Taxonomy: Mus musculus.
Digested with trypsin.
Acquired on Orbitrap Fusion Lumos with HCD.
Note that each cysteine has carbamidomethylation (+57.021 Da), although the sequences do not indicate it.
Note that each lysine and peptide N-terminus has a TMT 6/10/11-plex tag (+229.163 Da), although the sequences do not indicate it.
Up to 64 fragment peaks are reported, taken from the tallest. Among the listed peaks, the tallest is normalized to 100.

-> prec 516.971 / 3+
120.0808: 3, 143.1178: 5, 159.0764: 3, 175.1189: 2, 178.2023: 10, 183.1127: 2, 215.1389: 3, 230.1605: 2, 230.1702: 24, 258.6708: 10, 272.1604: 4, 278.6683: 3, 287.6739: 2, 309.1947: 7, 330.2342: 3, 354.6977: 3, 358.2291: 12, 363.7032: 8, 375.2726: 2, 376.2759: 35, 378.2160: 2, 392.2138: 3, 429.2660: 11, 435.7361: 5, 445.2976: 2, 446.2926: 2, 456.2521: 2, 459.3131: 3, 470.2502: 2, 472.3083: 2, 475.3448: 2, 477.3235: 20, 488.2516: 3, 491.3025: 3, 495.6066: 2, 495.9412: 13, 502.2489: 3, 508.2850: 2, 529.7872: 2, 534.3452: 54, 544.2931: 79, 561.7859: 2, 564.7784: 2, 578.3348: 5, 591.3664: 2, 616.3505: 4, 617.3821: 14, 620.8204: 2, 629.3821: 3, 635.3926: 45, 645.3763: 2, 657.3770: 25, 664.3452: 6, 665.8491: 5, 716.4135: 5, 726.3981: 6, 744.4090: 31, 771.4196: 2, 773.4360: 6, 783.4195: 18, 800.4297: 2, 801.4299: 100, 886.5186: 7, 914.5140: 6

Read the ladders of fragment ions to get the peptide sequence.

The 3+ precursor at m/z 516.971 corresponds to a neutral mass of 1547.891 Da.

y-ion series, C-terminus onward, starting at 19.018 (water plus a proton):
y1 376.2759: +357.2581 = K(+229.16)
y2 477.3235: +101.0476 = T
y3 534.3452: +57.0217 = G
y4 635.3926: +101.0474 = T
Gap from the last y ion to MH+: 913.51 = a gap that this step does not resolve

Series: b; read from: N-terminus; start: a proton (1.007):
b1 358.2291: +357.2218 = Q with the terminal +229.16
b2 429.2660: +71.0369 = A
b3 544.2931: +115.0271 = D
b4 657.3770: +113.0839 = L/I
b5 744.4090: +87.0320 = S
b6 801.4299: +57.0209 = G
b7 914.5140: +113.0841 = L/I

This spectrum was matched to QADLSGITGTK, which has a computed mass of 1547.892 Da. Note that the steps do not separate L from I.

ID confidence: high, 99%
Marked peaks: 159.0764 is int. TG, 215.1389 is int. IT, 230.1605 is y2-H2O^2+, 230.1702 is intact tag, 258.6708 is y3-H2O^2+, 272.1604 is int. GIT, 309.1947 is y4-H2O^2+, 330.2342 is a1, 358.2291 is b1, 376.2759 is y1, 429.2660 is b2, 459.3131 is y2-H2O, 477.3235 is y2, 534.3452 is y3, 544.2931 is b3, 617.3821 is y4-H2O, 629.3821 is a4, 635.3926 is y4, 657.3770 is b4, 716.4135 is a5, 726.3981 is b5-H2O, 744.4090 is b5, 773.4360 is a6, 783.4195 is b6-H2O, 801.4299 is b6, 886.5186 is a7, 914.5140 is b7